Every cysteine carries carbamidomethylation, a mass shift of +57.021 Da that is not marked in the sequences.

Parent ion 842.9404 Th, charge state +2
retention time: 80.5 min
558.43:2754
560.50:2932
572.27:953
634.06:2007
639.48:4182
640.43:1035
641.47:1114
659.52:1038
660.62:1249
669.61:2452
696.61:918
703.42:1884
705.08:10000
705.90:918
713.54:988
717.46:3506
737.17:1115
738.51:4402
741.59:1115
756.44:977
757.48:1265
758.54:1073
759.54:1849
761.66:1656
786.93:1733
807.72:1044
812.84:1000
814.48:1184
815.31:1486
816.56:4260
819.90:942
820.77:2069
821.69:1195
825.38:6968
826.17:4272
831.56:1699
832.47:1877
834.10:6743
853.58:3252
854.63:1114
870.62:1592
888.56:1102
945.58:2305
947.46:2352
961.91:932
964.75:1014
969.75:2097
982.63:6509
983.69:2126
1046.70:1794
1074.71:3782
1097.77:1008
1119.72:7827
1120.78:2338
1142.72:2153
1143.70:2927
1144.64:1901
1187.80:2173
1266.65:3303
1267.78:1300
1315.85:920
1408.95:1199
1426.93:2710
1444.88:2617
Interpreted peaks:
  705.08 y(13)(2+)
  1119.72 y(10)
  834.10 parent-H2O(2+)
  982.63 y(9)
  738.51 y(7)
  639.48 y(6)
  1266.65 y(11)
  853.58 y(8)
  560.50 y(10)(2+)
  669.61 y(12)(2+)
  947.46 b(8)
  1120.78 y(10)+i
  983.69 y(9)+i
  634.06 y(11)(2+)
  703.42 b(6)
  832.47 b(7)
  1046.70 b(9)
  761.66 y(14)(2+)
  1267.78 y(11)+i
  1408.95 y(13)
  814.48 b(7)-H2O
  854.63 y(8)+i
  640.43 y(6)+i
Peptide: YIAAFHEDVGALNVR(+10) 99%
Modifications: a heavy SILAC label on R15 | Monoisotopic mass: 1683.8608 Da | Intensity explained: 49% | Bonds covered: 9 of 14 | Protein match: Cysteine--tRNA ligase (cysS, A6QEI2) | Location: 92-106 | Order not fixed by the main ion series: G10-R15

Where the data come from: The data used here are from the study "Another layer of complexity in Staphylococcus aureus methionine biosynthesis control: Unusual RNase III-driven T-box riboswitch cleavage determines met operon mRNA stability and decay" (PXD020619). Taxon: Staphylococcus aureus subsp. aureus str. Newman. Protease for the digest: trypsin. Fragmentation technique: CID. The fragment scans are low resolution (about ±0.5 m/z).